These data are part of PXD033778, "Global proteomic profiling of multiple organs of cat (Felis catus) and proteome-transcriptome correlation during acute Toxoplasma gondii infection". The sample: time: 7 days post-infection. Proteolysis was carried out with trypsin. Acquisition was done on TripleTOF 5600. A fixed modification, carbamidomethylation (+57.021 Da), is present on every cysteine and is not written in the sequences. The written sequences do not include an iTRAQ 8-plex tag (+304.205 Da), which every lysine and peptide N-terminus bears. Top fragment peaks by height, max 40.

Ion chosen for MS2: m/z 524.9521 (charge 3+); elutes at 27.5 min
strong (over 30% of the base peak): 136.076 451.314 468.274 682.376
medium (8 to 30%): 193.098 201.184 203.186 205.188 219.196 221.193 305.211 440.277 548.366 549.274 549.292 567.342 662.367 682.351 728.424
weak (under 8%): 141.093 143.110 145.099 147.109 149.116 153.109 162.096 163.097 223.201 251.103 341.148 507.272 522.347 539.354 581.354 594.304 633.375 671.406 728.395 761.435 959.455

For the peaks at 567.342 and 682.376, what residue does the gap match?
Difference 115.034, in line with aspartate (D) (residue mass 115.027).

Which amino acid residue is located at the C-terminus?
Lysine, i.e. K.

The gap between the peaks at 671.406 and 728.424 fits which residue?
A difference of 57.018 is observed; it matches glycine (G), residue mass 57.021.

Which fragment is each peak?
y1 (451.314), y3 (671.406), y4 (728.424), b1 (468.274), b2 (567.342), b3 (682.376), a1 (440.277), a2 (539.354), immonium Y (136.076), tag ion (305.211)

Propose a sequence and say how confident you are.
YVDYGGYK, confident

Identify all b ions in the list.
b1, b2 and b3.

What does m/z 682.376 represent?
Peak at m/z 682.376, assigned b3: the first 3 residues (YVD), charge 1+.

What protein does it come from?
Tudor domain-containing protein (GARRE1, A0ABI8A734), residues 853 to 860.